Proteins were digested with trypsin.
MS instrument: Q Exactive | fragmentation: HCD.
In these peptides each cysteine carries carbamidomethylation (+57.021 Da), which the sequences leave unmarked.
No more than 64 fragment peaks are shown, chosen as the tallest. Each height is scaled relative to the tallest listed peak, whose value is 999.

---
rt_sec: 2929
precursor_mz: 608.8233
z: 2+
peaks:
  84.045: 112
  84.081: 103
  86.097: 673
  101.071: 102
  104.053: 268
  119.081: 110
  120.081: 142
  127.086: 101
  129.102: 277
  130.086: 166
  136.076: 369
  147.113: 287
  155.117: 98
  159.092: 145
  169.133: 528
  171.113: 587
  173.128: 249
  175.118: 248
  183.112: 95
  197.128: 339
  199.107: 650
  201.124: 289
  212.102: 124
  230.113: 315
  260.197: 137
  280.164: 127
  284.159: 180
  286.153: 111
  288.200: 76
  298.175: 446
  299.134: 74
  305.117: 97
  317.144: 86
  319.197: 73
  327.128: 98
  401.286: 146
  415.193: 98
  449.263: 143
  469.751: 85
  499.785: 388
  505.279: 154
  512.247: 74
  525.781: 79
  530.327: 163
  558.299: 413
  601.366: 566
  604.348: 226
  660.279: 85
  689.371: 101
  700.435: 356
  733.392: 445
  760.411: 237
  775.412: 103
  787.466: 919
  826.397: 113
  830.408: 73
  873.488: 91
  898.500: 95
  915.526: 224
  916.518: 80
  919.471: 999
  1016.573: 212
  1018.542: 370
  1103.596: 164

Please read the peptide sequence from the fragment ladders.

Given a precursor m/z of 608.8233 and a charge of 2+, the neutral mass equals 1215.632 Da.

Take water plus a proton (19.018) as the start and read the y series from the C-terminus:
y1 147.113: +128.095 = K
y2 260.197: +113.084 = L/I
y4 505.279: +245.082 = a gap, perhaps M + N
y5 604.348: +99.069 = V
y6 733.392: +129.044 = E
y7 919.471: +186.079 = W
y8 1018.542: +99.071 = V
MH+ - last y ion: 198.10 = a gap, perhaps P + T

With a proton (1.007) as the starting point, the b ladder from the N-terminus reads:
b2 199.107: +198.100 = a gap, perhaps P + T
b3 298.175: +99.068 = V

Together the steps give (198.100 Da)VWEV(245.082 Da)LK, with each open stretch written as its mass. Any L could be I.

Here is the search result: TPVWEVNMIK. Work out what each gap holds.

198.100: TP, 198.100 by calculation
245.082: NM, 245.083 by calculation
Peptide mass: 1215.632 Da (calculated).

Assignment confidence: 99%
Matched peaks: 147.113 y1, 260.197 y2, 505.279 y4, 604.348 y5, 733.392 y6, 919.471 y7, 1018.542 y8, 558.299 y9++, 199.107 b2, 298.175 b3, 129.102 y1-H2O, 130.086 y1-NH3, 280.164 b3-H2O, 171.113 a2, 169.133 int PV-CO, 197.128 int PV, 286.153 int VW, 512.247 int PVWE, 84.045 immonium E-H2O, 84.081 immonium K-NH3, 86.097 immonium L/I, 104.053 immonium M, 159.092 immonium W
Another precursor seems to contribute: LSTQSVAELLR (2+), giving 175.118 y1, 201.124 b2, 288.200 y2, 401.286 y3, 530.327 y4, 601.366 y5, 700.435 y6, 787.466 y7, 915.526 y8, 1016.573 y9